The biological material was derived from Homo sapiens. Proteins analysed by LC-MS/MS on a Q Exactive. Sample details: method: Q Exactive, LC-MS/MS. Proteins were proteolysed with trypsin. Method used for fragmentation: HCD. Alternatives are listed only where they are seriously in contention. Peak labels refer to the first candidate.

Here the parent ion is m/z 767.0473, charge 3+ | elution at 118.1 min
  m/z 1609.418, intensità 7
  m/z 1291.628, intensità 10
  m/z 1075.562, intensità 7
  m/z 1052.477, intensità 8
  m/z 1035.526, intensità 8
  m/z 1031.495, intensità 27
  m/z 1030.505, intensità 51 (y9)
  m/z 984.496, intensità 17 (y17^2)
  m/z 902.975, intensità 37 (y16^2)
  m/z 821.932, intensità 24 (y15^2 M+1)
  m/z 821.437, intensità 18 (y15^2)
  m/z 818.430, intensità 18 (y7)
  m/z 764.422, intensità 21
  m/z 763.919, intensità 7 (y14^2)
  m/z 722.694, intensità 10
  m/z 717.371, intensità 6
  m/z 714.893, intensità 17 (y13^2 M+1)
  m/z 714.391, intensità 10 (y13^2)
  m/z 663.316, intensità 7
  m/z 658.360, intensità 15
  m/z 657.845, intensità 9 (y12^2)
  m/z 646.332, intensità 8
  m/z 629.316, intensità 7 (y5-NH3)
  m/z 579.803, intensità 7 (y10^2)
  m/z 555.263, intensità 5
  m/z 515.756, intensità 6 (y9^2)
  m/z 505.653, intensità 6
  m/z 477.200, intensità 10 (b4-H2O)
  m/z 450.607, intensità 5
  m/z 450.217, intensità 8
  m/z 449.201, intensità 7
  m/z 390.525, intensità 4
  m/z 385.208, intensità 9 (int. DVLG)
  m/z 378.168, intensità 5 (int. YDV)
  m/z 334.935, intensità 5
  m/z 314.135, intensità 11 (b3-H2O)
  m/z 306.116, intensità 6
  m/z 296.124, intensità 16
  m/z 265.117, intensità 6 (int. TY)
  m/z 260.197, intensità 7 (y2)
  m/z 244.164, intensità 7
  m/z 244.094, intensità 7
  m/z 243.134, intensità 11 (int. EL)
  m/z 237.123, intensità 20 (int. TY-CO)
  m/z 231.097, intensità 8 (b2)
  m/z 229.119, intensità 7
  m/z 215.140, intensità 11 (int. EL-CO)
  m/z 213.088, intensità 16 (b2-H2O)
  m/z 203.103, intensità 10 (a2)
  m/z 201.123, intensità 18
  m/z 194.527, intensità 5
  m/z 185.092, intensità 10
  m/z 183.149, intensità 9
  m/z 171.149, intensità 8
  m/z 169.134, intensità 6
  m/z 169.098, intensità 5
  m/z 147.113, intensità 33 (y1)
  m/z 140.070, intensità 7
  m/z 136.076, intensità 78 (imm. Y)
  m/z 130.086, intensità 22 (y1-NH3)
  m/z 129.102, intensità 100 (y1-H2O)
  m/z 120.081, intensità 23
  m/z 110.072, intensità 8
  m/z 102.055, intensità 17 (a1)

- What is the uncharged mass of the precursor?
  Take the m/z, subtract 1.00728, multiply what remains by 3, and you get 2298.120 Da.

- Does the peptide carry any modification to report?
  The answer is yes: deamidation on N13.

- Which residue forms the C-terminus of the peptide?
  K, lysine.

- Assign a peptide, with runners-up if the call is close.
  ETTYYDVLGVKPN[+0.9840]ATQEELK, firm, 99%

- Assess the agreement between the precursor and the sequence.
  Expected m/z 767.0495; deviation -2.9 ppm.